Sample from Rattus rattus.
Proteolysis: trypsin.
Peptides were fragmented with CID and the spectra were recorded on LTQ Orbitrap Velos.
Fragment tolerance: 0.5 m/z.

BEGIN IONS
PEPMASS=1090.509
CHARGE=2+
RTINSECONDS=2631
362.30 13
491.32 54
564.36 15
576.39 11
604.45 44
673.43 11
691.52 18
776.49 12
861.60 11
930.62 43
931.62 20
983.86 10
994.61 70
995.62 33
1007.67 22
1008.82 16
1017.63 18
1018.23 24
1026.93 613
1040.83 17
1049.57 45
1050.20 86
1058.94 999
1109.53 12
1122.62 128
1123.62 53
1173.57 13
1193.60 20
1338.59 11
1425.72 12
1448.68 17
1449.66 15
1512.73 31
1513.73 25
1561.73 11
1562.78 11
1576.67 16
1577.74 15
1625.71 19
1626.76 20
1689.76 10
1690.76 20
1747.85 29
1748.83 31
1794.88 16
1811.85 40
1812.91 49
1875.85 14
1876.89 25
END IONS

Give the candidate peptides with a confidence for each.
[+304.2054]-GEISSTQDAM[+15.9949]M[+15.9949]EEIFR - 0.99

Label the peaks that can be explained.
362.30 [b1], 491.32 [b2], 564.36 [y4], 576.39 [a3], 604.45 [b3], 673.43 [b4-H2O], 1007.67 [b7], 1008.82 [b7 13C], 1122.62 [b8], 1123.62 [b8 13C]

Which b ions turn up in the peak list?
b1, b2, b3, b7 and b8.

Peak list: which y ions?
y4.

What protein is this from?
Bleomycin hydrolase (Blmh, P70645, Rattus norvegicus), residues 203 to 218.

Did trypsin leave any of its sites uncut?
There are none.